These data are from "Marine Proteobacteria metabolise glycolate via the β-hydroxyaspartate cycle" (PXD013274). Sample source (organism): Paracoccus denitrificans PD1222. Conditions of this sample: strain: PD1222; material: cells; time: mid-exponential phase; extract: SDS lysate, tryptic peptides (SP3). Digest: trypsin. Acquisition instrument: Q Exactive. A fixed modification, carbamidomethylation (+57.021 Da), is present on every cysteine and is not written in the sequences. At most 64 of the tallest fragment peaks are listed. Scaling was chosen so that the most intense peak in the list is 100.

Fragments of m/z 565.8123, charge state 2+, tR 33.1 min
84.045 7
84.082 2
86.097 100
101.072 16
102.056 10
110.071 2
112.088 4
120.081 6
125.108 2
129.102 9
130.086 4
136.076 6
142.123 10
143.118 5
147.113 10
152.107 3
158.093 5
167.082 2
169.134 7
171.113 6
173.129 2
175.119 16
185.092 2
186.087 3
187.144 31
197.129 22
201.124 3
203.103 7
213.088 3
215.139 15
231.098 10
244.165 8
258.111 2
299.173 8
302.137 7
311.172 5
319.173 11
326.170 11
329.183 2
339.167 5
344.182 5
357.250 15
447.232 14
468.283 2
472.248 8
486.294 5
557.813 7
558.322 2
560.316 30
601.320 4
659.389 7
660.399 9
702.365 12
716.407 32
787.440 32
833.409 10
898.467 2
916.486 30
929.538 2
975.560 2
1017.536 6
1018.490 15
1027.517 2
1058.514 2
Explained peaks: 175.119 -> y1 +R | 319.173 -> y3 +GS | 447.232 -> y4 +Q | 560.316 -> y5 +L | 659.389 -> y6 +V | 716.407 -> y7 +G | 787.440 -> y8 +A | 916.486 -> y9 +E | 1017.536 -> y10 +T | 215.139 -> b2 +LT | 344.182 -> b3 +E | 158.093 -> y1-NH3 | 197.129 -> b2-H2O | 326.170 -> b3-H2O | 187.144 -> a2 | 186.087 -> int(QG) | 203.103 -> int(TE-CO) | 213.088 -> int(TE-H2O) | 231.098 -> int(TE) | 258.111 -> int(EAG) | 299.173 -> int(LQG) | 302.137 -> int(TEA) | 84.045 -> immonium E-H2O | 86.097 -> immonium L/I | 101.072 -> immonium Q | 102.056 -> immonium E | 112.088 -> immonium R-NH3
Candidate: LTEAGVLQGSR (99%)
Explained intensity: 69%
Cleavages seen: 9 of 10
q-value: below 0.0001
From protein: Transcriptional regulator, AsnC family (Pden_0410, A1AZ30)
Residues: 48-58
Taxon: Paracoccus denitrificans
Neutral mass: 1129.610 Da